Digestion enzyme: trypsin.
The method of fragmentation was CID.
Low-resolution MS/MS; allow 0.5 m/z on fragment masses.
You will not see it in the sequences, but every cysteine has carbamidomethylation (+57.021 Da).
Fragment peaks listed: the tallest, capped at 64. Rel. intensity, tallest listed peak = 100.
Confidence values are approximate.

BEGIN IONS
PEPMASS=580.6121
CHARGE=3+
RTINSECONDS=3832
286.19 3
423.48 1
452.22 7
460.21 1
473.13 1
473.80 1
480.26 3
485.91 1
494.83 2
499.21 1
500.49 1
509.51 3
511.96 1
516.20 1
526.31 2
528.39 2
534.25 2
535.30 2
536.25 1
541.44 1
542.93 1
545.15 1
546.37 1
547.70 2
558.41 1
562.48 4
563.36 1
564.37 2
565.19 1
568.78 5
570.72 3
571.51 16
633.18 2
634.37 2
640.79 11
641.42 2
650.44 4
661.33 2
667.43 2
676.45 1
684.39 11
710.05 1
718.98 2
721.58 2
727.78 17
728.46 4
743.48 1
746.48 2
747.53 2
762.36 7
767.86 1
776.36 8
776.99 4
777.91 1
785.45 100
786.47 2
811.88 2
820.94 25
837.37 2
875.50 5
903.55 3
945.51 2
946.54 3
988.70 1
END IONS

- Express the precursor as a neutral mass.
  The calculation (m/z − 1.00728) × 3 returns 1738.814 Da.

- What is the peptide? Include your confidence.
  1) VADSSDFDGPVGIGHTR(+10.01): almost certain, 99%

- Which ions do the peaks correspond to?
  452.22 = y9 2+, 480.26 = y4, 640.79 = y12 2+, 650.44 = y6, 684.39 = y13 2+, 727.78 = b15 2+ or y14 2+, 776.36 = y15-H2O 2+, 785.45 = y15 2+, 811.88 = y16-H2O 2+, 820.94 = y16 2+, 903.55 = y9

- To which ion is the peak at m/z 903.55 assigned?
  m/z 903.55 is labelled y9, which refers to the last 9 residues (GPVGIGHTR), charge 1+.

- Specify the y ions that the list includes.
  y4, y6, y9, y12, y13, y15 and y16.

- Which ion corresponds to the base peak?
  m/z 785.45 is assigned as y15 2+, that is, the last 15 residues (DSSDFDGPVGIGHTR), charge 2+.

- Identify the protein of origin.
  Glutamine--fructose-6-phosphate aminotransferase [isomerizing] (glmS, P64227), residues 57 to 73.